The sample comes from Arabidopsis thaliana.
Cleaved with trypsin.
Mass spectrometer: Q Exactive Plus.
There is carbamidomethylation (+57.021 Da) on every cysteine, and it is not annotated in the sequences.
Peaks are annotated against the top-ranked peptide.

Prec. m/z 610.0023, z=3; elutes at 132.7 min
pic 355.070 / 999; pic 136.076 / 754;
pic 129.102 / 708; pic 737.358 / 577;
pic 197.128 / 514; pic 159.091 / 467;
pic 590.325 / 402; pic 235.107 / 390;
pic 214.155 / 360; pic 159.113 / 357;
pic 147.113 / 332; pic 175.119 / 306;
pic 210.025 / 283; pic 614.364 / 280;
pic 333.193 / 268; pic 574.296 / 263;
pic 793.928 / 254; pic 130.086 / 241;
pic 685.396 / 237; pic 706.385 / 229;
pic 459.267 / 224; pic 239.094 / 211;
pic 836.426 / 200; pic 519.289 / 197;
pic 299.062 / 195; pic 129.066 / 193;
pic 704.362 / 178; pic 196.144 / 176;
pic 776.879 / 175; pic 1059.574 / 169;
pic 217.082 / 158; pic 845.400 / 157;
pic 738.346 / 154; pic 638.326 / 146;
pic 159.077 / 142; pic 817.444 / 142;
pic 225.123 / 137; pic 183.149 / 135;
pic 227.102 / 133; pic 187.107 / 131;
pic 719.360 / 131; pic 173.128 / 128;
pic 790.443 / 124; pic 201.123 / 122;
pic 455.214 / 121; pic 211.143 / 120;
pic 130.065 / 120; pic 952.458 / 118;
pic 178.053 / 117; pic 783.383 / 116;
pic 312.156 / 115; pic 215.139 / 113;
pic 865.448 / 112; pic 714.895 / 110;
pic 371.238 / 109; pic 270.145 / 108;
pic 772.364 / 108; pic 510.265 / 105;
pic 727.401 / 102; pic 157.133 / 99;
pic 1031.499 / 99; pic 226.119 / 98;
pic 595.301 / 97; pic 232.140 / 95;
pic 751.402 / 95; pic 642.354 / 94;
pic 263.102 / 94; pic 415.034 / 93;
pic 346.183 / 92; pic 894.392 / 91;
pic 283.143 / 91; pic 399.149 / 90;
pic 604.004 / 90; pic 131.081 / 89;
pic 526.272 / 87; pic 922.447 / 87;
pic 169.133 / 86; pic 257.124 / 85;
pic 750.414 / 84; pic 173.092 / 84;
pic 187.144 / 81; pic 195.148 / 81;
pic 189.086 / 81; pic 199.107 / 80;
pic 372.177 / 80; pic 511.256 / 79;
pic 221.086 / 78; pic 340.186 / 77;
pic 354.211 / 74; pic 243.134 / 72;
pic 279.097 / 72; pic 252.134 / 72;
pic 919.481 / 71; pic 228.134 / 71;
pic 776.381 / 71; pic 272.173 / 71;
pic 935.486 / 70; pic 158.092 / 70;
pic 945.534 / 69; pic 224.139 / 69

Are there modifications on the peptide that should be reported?
No, none to report.

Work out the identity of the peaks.
y1-H2O (129.102), y1-NH3 (130.086), y1 (147.113), immonium W (159.091), a2 (214.155), b2-H2O (224.139), b2-NH3 (225.123), b3-NH3 (312.156), y2 (333.193), internal-IEE (372.177), b5-H2O (510.265), b5-NH3 (511.256), prec-H2O+++ (604.004), b6-H2O (638.326), y10-NH3++ (642.354), y5 (704.362), y11-NH3++ (706.385), y11++ (714.895), y12++ (750.414), b7-H2O (751.402), y13++ (793.928), y6 (817.444), b8-H2O (865.448), y7 (945.534), y8 (1059.574)

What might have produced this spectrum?
QISAQQINKIEELWK, near certain